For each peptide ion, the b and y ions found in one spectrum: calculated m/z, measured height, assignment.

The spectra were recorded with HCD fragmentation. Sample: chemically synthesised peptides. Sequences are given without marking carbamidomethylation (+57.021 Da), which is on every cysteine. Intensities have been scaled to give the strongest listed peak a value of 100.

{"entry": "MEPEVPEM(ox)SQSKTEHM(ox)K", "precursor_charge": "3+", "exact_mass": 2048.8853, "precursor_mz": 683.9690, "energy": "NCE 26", "mass_to_charge": [147.113, 261.090, 294.148, 431.207, 586.254, 661.297, 732.827, 782.361, 846.882, 895.408], "y": [4, 29, 3, 3, 3, 2, 89, 34, 8, 100], "ann": ["y1", "b2", "y2", "y3", "b5", "y5", "y12(2+)", "y13(2+)", "y14(2+)", "y15(2+)"]}

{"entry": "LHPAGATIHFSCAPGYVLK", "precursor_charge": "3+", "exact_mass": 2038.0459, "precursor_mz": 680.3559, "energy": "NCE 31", "mass_to_charge": [147.113, 251.150, 260.197, 359.265, 449.748, 639.819, 648.346, 676.403, 682.332, 696.361, 746.884, 747.440, 759.370, 810.914, 840.901, 846.432, 890.435, 894.959, 907.471, 994.503, 1141.571, 1278.630], "y": [12, 100, 11, 4, 3, 4, 12, 10, 3, 2, 2, 3, 4, 5, 2, 5, 3, 83, 4, 9, 8, 7], "ann": ["y1", "b2", "y2", "y3", "b9(2+)", "y11(2+)", "b7", "y6", "b13(2+)", "y12(2+)", "y13(2+)", "y7", "b15(2+)", "y15(2+)", "b16(2+)", "y16(2+)", "b17(2+)", "y17(2+)", "y8", "y9", "y10", "y11"]}

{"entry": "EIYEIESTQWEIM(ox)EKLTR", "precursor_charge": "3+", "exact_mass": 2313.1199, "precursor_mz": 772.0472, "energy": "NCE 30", "mass_to_charge": [175.119, 243.134, 276.167, 389.251, 406.197, 517.346, 535.240, 611.318, 675.348, 725.872, 769.388, 793.424, 833.909, 890.451, 906.508, 954.972, 1035.550, 1036.504, 1221.630], "y": [27, 74, 14, 20, 35, 7, 31, 27, 11, 25, 75, 38, 100, 68, 27, 37, 46, 76, 55], "ann": ["y1", "b2", "y2", "y3", "b3", "y4", "b4", "y9(2+)", "y10(2+)", "y11(2+)", "y12(2+)", "y6", "y13(2+)", "y14(2+)", "y7", "y15(2+)", "y8", "y16(2+)", "y9"]}

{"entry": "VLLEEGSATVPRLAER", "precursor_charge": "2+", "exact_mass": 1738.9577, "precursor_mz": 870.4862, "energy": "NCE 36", "mass_to_charge": [175.119, 213.160, 304.162, 326.244, 375.199, 455.286, 471.280, 488.283, 506.799, 550.315, 578.825, 584.329, 643.347, 707.868, 728.383, 741.437, 764.410, 820.952, 840.505, 941.553, 1012.590, 1096.589, 1099.622, 1156.643, 1252.690, 1285.686, 1414.729, 1527.812, 1565.853], "y": [80, 100, 4, 22, 8, 9, 5, 14, 9, 7, 69, 6, 46, 19, 1, 18, 43, 25, 6, 5, 6, 11, 4, 13, 4, 9, 5, 2, 10], "ann": ["y1", "b2", "y2", "b3", "y3", "b4", "y8(2+)", "y4", "y9(2+)", "y10(2+)", "y11(2+)", "b5", "y12(2+)", "y13(2+)", "b7", "y6", "y14(2+)", "y15(2+)", "y7", "y8", "y9", "b11", "y10", "y11", "b12", "y12", "y13", "y14", "b15"]}

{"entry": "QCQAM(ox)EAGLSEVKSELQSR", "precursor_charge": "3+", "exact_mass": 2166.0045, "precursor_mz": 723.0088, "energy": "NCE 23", "mass_to_charge": [175.119, 289.096, 473.769, 581.807, 638.349, 666.859, 702.378, 719.368, 766.899, 840.417, 875.936, 939.965, 1019.980], "y": [9, 31, 9, 33, 10, 89, 89, 29, 96, 100, 97, 72, 11], "ann": ["y1", "b2", "y8(2+)", "y10(2+)", "y11(2+)", "y12(2+)", "y13(2+)", "y6", "y14(2+)", "y15(2+)", "y16(2+)", "y17(2+)", "y18(2+)"]}

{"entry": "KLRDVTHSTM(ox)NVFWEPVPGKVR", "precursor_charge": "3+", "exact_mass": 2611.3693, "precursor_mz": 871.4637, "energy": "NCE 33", "mass_to_charge": [175.119, 274.187, 425.748, 469.264, 513.314, 519.788, 556.357, 593.306, 650.327, 655.425, 699.862, 752.478, 773.396, 850.489, 866.435, 881.520, 930.957, 1067.600, 1214.668], "y": [23, 3, 6, 5, 6, 6, 37, 10, 46, 4, 35, 100, 14, 21, 11, 30, 7, 37, 30], "ann": ["y1", "y2", "b7(2+)", "b8(2+)", "b4", "b9(2+)", "y5", "b10(2+)", "b11(2+)", "y6", "b12(2+)", "y7", "b13(2+)", "b7", "b14(2+)", "y8", "b15(2+)", "y9", "y10"]}

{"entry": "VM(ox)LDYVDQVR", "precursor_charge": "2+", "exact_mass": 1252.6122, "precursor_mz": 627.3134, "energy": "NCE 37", "mass_to_charge": [175.119, 247.111, 274.187, 360.195, 390.206, 402.246, 475.222, 517.273, 616.341, 638.285, 779.405, 894.432, 1007.516, 1154.551], "y": [24, 55, 7, 3, 1, 58, 5, 27, 30, 1, 85, 74, 100, 2], "ann": ["y1", "b2", "y2", "b3", "y6(2+)", "y3", "b4", "y4", "y5", "b5", "y6", "y7", "y8", "y9"]}

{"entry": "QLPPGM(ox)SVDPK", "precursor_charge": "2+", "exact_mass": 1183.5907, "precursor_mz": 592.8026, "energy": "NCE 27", "mass_to_charge": [147.113, 242.150, 244.166, 339.203, 359.193, 423.705, 472.231, 545.293, 749.350, 846.403, 941.440, 943.455], "y": [3, 20, 75, 4, 1, 1, 100, 1, 4, 15, 1, 78], "ann": ["y1", "b2", "y2", "b3", "y3", "y8(2+)", "y9(2+)", "y5", "y7", "y8", "b9", "y9"]}

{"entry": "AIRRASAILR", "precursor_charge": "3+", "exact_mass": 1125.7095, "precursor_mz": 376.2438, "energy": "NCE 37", "mass_to_charge": [175.119, 185.128, 201.147, 249.169, 284.688, 288.203, 328.204, 341.230, 363.722, 393.751, 401.287, 420.264, 472.324, 476.806, 559.356, 630.393, 655.400, 726.437, 839.521], "y": [100, 10, 2, 19, 3, 49, 12, 7, 39, 15, 40, 26, 35, 4, 33, 27, 3, 8, 3], "ann": ["y1", "b2", "y3(2+)", "b4(2+)", "b5(2+)", "y2", "b6(2+)", "b3", "b7(2+)", "y7(2+)", "y3", "b8(2+)", "y4", "b9(2+)", "y5", "y6", "b6", "b7", "b8"]}